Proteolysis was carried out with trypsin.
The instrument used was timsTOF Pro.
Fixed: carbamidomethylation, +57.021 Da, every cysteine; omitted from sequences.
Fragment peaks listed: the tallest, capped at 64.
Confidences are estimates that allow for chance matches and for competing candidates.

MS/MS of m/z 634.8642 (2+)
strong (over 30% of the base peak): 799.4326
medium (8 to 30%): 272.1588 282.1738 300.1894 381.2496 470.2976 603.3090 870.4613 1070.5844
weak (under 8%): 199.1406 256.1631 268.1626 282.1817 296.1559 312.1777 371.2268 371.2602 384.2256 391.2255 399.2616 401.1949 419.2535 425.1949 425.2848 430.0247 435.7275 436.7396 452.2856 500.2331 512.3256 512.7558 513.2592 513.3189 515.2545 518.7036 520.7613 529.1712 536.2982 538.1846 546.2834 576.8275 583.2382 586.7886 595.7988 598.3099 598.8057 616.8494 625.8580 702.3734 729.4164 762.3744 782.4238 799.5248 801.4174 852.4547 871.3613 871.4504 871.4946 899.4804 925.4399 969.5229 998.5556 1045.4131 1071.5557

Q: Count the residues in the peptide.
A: Residue count: 12.

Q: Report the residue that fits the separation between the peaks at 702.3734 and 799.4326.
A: That is a gap of 97.0592, so it matches proline (P) (residue mass 97.0528).

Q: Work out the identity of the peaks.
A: y7 at 799.4326; y8 at 870.4613; y10 at 1070.5844; int. TVA at 272.1588; b4-H2O at 381.2496; y5 at 603.3090; b5 at 470.2976; b3 at 300.1894; b4 at 399.2616; int. VTVA at 371.2268; y6 at 702.3734; b5-H2O at 452.2856; precursor-H2O(2+) at 625.8580; b3-H2O at 282.1817; int. VAP at 268.1626; y4 at 546.2834; y9 at 969.5229; b2 at 199.1406; y11-NH3(2+) at 576.8275; y8(2+) at 435.7275; a4 at 371.2602; y8-H2O at 852.4547

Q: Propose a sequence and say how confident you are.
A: VVTVAPVGELER
Confidence in the match: 0.99

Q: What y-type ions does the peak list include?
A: y4, y5, y6, y7, y8, y9 and y10.

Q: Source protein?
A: ABC transporter ATP-binding protein (CCNA_02404, A0A0H3C8Z9), residues 236 to 247.